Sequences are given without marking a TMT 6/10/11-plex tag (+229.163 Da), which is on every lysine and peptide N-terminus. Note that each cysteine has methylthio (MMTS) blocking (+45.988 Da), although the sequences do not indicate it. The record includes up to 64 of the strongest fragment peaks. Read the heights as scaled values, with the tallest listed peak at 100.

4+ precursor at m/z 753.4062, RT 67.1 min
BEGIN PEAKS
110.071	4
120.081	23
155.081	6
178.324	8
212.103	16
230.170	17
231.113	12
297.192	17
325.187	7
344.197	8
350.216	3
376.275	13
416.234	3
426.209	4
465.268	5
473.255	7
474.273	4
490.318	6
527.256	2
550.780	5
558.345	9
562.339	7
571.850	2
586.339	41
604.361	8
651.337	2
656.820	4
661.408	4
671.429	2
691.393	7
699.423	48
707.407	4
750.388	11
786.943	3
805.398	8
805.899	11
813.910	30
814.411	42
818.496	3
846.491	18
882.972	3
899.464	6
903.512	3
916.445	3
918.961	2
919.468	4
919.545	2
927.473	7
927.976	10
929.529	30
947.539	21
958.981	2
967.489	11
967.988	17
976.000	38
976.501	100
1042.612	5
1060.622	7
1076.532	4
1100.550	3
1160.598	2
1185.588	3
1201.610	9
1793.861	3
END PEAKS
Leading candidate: GEGILFTLPGGIPGRDPNANNSNNK
Confidence in the match: confident
Share of listed intensity explained: 68%
Bonds covered: 14 of 24
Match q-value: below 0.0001
Neutral mass: 3009.596 Da
Order taken from the database: G1-E2, G10-I12, P13-D16, P17-N21
Fragment ions: 120.081 is imm. F | 155.081 is int(PG) | 212.103 is int(PN) | 230.170 is intact tag | 325.187 is int(LPGG) | 376.275 is y1 | 416.234 is b2 | 426.209 is int(PGRD) | 473.255 is b3 | 490.318 is y2 | 558.345 is a4 | 586.339 is b4 | 604.361 is y3 | 671.429 is a5 | 691.393 is y4 | 699.423 is b5 | 805.398 is y13-NH3++ | 805.899 is y13-NH3++ iso1 | 813.910 is y13++ | 814.411 is y13++ iso1 | 818.496 is a6 | 846.491 is b6 | 918.961 is y16-NH3++ | 919.468 is y16-NH3++ iso1 | 919.545 is a7 | 927.473 is y16++ | 927.976 is y16++ iso1 | 929.529 is b7-H2O | 947.539 is b7 | 967.489 is y17-NH3++ | 967.988 is y17-NH3++ iso1 | 976.000 is y17++ | 1042.612 is b8-H2O | 1060.622 is b8 | 1201.610 is y9

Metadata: The sample was obtained from Mus musculus. Sample details: strain: C57BL/6J; material: quadriceps muscle; extract: TiO2 phosphopeptide enrichment (acetyl-lysine flow-through); sex: female; mixed groups: young, aged, aged + Corylin, pooled reference. Cleaved with trypsin. Acquired on Orbitrap Fusion Lumos.